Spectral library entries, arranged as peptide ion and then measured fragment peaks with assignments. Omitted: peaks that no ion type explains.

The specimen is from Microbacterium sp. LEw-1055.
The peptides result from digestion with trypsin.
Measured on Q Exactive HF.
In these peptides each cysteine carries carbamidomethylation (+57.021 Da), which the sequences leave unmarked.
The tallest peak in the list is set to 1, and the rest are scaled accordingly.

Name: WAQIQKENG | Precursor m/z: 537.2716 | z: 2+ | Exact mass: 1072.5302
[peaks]
- 84.045 | 0.31 (E-H2O immonium);
- 84.081 | 0.29 (K-NH3 immonium);
- 86.097 | 0.34 (L/I immonium);
- 101.071 | 0.48 (Q immonium);
- 159.091 | 1.00 (W immonium);
- 230.128 | 0.29 (a2);
- 258.122 | 0.10 (b2);
- 386.183 | 0.09 (b3);
- 447.220 | 0.18 (y4);
- 575.283 | 0.06 (y5);
- 688.359 | 0.07 (y6)
$$$$
Reliability: 0.99